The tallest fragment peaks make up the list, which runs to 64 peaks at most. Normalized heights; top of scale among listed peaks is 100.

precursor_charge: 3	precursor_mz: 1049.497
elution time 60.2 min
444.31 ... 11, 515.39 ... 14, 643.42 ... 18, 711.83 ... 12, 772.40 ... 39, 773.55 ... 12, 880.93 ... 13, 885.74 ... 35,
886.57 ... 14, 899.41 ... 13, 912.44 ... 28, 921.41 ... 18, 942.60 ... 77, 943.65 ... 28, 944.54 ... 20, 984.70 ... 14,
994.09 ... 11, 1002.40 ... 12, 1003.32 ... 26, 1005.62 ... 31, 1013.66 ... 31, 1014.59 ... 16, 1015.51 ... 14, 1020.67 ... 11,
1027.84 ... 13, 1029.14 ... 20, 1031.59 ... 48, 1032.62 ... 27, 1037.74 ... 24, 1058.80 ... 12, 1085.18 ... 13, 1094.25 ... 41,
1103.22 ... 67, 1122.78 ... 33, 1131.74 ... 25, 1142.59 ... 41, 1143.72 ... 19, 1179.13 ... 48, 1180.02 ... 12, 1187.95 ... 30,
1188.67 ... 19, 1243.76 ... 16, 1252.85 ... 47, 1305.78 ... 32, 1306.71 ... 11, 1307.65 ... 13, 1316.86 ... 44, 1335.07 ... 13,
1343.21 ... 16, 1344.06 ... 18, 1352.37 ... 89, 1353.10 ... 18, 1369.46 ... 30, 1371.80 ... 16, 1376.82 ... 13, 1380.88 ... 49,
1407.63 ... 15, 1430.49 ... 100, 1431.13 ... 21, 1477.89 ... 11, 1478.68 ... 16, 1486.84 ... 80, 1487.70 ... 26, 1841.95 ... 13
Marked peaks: y4 = 444.31, y5 +A = 515.39, y6 +Q = 643.42, y7 +E = 772.40, y8 +L = 885.74, y9 +G = 942.60, y10 +A = 1013.66, y11 +E = 1142.59, y12 +Y = 1305.78, y13 +A = 1376.82, b21 = 1841.95, b21 2+ = 921.41, b22 2+ +Y = 1003.32, b24 2+ +EA = 1103.22, b25 2+ +G = 1131.74, b27 2+ +LE = 1252.85, b28 2+ +Q = 1316.86, b29 2+ +A = 1352.37, b30 2+ +G = 1380.88, b32 2+ +VI = 1486.84, b21-H2O 2+ = 912.44, b22-H2O 2+ = 994.09, b23-H2O 2+ = 1058.80, b24-H2O 2+ = 1094.25, b25-H2O 2+ = 1122.78, b27-H2O 2+ = 1243.76, b28-H2O 2+ = 1307.65, b29-H2O 2+ = 1343.21, b30-H2O 2+ = 1371.80, b32-H2O 2+ = 1477.89, y24 2+ or b26 2+ = 1187.95, y30 2+ or b31 2+ = 1430.49, y7 isotope = 773.55, y8 isotope = 886.57, y9 isotope = 943.65, y10 isotope = 1014.59, y11 isotope = 1143.72, y12 isotope = 1306.71
Rank 1: TDAGAQAASSHTGTIAGSDAAYEAGLEQAGVIR [good]
Mods: none
Chemical formula: C130H208N40O51
Bonds covered: 12 of 32
Neutral mass: 3145.469 Da
Order taken from the database: T1-A20, V31-I32

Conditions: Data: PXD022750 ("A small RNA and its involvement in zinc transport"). The sample was obtained from Haloferax volcanii. The sample: strain: H66; genotype: wild type; material: cells; extract: cytosolic fraction; medium: Hv-Ca medium with uracil; time: exponential phase (OD650 0.6-0.74). The proteins were cleaved with trypsin. Instrument and fragmentation method: LTQ Orbitrap Velos, CID. Fragment tolerance: 0.5 m/z.